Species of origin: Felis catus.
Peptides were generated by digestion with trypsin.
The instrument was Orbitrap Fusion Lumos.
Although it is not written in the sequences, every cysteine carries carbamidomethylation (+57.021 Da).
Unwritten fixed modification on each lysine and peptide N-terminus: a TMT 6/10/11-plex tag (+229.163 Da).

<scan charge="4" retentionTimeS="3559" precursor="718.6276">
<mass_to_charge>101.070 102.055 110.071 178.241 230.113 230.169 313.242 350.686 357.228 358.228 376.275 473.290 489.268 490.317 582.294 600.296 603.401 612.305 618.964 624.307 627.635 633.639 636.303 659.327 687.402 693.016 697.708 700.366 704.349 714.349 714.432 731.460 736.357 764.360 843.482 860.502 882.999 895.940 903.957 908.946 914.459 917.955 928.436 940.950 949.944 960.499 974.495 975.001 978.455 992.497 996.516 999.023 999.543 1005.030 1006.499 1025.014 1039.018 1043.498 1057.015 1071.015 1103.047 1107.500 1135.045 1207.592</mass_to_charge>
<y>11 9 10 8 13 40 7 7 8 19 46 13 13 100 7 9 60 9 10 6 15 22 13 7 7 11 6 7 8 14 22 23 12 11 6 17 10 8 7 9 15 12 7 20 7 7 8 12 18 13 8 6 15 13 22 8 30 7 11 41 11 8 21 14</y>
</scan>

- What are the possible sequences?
  QMM(+15.99)QVDEHARPQTTLEQLNK
How sure: 95%
Not ruled out: -

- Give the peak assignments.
  * 376.275 = y1
* 490.317 = y2
* 603.401 = y3
* 731.460 = y4
* 860.502 = y5
* 882.999 = y13 2+
* 1005.030 = y15 2+
* 358.228 = b1
* 489.268 = b2
* 636.303 = b3
* 764.360 = b4
* 978.455 = b6
* 1107.500 = b7
* 736.357 = b10 2+
* 633.639 = b14 3+
* 1006.499 = b15 2+
* 1071.015 = b16 2+
* 714.349 = b16 3+
* 1135.045 = b17 2+
* 473.290 = y2-NH3
* 714.432 = y4-NH3
* 843.482 = y5-NH3
* 996.516 = y15-NH3 2+
* 700.366 = b4-CH4SO
* 914.459 = b6-CH4SO
* 1043.498 = b7-CH4SO
* 940.950 = b14-H2O 2+
* 230.113 = internal QT
* 101.070 = immonium Q
* 102.055 = immonium E
* 110.071 = immonium H
* 230.169 = cleaved tag

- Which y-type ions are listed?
  y1, y2, y3, y4, y5, y13 and y15.

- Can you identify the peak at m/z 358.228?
  The identity of the m/z 358.228 peak is b1: the first residue (Q), charge 1+.

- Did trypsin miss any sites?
  No site was missed.